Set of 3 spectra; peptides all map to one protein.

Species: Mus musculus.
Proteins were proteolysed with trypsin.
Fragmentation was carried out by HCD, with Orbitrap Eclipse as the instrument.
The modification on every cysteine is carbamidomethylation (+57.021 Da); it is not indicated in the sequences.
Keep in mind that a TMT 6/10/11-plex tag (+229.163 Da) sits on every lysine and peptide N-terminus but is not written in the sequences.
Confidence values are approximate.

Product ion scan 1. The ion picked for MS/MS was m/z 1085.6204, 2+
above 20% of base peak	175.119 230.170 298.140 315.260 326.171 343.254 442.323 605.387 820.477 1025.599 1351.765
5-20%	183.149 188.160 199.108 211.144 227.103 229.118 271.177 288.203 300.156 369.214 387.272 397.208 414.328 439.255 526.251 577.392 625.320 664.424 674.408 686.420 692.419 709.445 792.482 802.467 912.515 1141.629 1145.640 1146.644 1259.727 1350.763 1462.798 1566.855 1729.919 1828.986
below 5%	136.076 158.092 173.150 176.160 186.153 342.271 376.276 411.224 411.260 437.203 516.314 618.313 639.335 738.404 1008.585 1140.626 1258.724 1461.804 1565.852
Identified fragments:
- 175.119: y1
- 288.203: y2
- 387.272: y3
- 516.314: y4
- 686.420: y6
- 912.515: y8
- 1025.599: y9
- 1140.626: y10
- 1350.763: y12
- 1565.852: y14
- 343.254: b1
- 442.323: b2
- 605.387: b3
- 692.419: b4
- 820.477: b5
- 1145.640: b8
- 1258.724: b9
- 158.092: y1-NH3
- 271.177: y2-NH3
- 1461.804: y13-NH3
- 674.408: b4-H2O
- 802.467: b5-H2O
- 315.260: a1
- 414.328: a2
- 577.392: a3
- 664.424: a4
- 792.482: a5
- 183.149: int(PL-CO)
- 199.108: int(PE-CO)
- 211.144: int(PL)
- 227.103: int(PE)
- 229.118: int(LD)
- 298.140: int(PEA)
- 300.156: int(EAV)
- 326.171: int(PLD)
- 397.208: int(PEAV)
- 411.224: int(LPEA)
- 439.255: int(PLDL)
- 526.251: int(PEAVE)
- 625.320: int(PEAVEV)
- 136.076: imm(Y)
- 230.170: cleaved tag
- 1141.629: y10 13C
- 1146.644: b8 13C
- 1259.727: b9 13C
- 1462.798: y13-NH3 13C
Putative peptide: LVYSQPLDLPEAVEVIR
Reliability: 99%

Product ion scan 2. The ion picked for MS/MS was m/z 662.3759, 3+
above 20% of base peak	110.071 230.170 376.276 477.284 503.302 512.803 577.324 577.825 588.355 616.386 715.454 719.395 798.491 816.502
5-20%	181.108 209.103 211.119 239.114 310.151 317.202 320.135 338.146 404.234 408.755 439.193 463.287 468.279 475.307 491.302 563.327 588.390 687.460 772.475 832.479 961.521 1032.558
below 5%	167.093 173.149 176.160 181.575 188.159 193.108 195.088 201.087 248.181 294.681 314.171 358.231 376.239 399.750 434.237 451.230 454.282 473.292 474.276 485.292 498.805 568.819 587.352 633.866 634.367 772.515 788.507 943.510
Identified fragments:
- 376.276: y1
- 491.302: y2
- 588.355: y3
- 294.681: y3++
- 719.395: y4
- 832.479: y5
- 961.521: y6
- 1032.558: y7
- 317.202: b1
- 404.234: b2
- 503.302: b3
- 616.386: b4
- 715.454: b5
- 816.502: b6
- 477.284: b7++
- 512.803: b8++
- 577.324: b9++
- 633.866: b10++
- 473.292: y2-H2O
- 474.276: y2-NH3
- 943.510: y6-H2O
- 485.292: b3-H2O
- 798.491: b6-H2O
- 468.279: b7-H2O++
- 376.239: a2
- 475.307: a3
- 588.390: a4
- 687.460: a5
- 788.507: a6
- 181.108: int(HA-CO)
- 201.087: int(AE)
- 209.103: int(HA)
- 211.119: int(TH-CO)
- 239.114: int(TH)
- 310.151: int(THA)
- 314.171: int(AEL)
- 320.135: int(HAE-H2O)
- 338.146: int(HAE)
- 439.193: int(THAE)
- 451.230: int(HAEL)
- 110.071: imm(H)
- 230.170: cleaved tag
- 577.825: b9++ 13C
- 634.367: b10++ 13C
Putative peptide: SSVLVTHAELMPDK
Reliability: 99%

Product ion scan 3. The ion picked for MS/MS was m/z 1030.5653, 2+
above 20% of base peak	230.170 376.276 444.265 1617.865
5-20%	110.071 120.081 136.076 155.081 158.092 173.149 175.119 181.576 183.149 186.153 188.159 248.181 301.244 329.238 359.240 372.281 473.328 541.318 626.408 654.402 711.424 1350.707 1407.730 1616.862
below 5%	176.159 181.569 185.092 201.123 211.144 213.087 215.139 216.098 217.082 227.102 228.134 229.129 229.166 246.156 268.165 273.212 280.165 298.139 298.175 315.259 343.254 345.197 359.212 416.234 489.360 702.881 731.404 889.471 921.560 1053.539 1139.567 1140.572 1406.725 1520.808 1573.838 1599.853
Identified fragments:
- 175.119: y1
- 246.156: y2
- 359.240: y3
- 731.404: y7
- 889.471: y9
- 1139.567: y11
- 1406.725: y14
- 1616.862: y16
- 329.238: b1
- 444.265: b2
- 541.318: b3
- 654.402: b4
- 711.424: b5
- 921.560: b7
- 158.092: y1-NH3
- 229.129: y2-NH3
- 301.244: a1
- 626.408: a4
- 216.098: int(TGG)
- 268.165: int(PIG)
- 280.165: int(PLS-H2O)
- 298.175: int(PLS)
- 136.076: imm(Y)
- 230.170: cleaved tag
- 1140.572: y11 13C
Putative peptide: VDPIGPLSYTGGVSELAR
Reliability: 99%

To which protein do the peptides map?
DmX-like protein 2 (Dmxl2, Q8BPN8).